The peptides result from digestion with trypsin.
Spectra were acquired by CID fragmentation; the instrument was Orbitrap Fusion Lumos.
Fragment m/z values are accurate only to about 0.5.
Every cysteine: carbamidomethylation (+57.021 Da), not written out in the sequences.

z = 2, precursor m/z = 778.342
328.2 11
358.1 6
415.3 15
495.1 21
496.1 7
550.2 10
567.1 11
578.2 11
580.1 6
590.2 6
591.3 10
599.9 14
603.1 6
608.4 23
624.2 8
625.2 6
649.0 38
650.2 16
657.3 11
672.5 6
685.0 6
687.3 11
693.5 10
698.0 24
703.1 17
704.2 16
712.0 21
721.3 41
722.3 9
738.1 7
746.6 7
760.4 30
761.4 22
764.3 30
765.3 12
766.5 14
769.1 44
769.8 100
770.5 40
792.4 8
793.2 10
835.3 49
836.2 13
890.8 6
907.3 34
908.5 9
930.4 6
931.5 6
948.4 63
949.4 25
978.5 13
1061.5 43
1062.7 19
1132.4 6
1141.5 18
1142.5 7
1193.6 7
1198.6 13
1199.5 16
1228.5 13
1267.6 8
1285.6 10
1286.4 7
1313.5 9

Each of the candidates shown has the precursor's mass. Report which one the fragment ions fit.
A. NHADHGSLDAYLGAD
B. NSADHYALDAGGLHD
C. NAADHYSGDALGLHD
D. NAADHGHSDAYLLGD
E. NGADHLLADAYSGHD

E
How many b and y ions match? 3 for A, 3 for B, 7 for C, 7 for D and 23 for E.

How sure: 99%
Annotation: {"328.2": "y3", "358.1": "b4", "415.3": "y4", "495.1": "b5", "496.1": "b5 M+1", "578.2": "y5", "590.2": "b6-H2O", "591.3": "b6-NH3", "599.9": "y11^2+", "608.4": "b6", "649.0": "y6", "650.2": "y6 M+1", "657.3": "y12^2+", "721.3": "b7", "722.3": "b7 M+1", "764.3": "y7", "765.3": "y7 M+1", "769.8": "precursor-H2O^2+", "792.4": "b8", "835.3": "y8", "836.2": "y8 M+1", "907.3": "b9", "908.5": "b9 M+1", "930.4": "y9-H2O", "948.4": "y9", "949.4": "y9 M+1", "978.5": "b10", "1061.5": "y10", "1062.7": "y10 M+1", "1141.5": "b11", "1142.5": "b11 M+1", "1198.6": "y11", "1228.5": "b12", "1267.6": "b13-H2O", "1285.6": "b13", "1286.4": "b13 M+1", "1313.5": "y12"}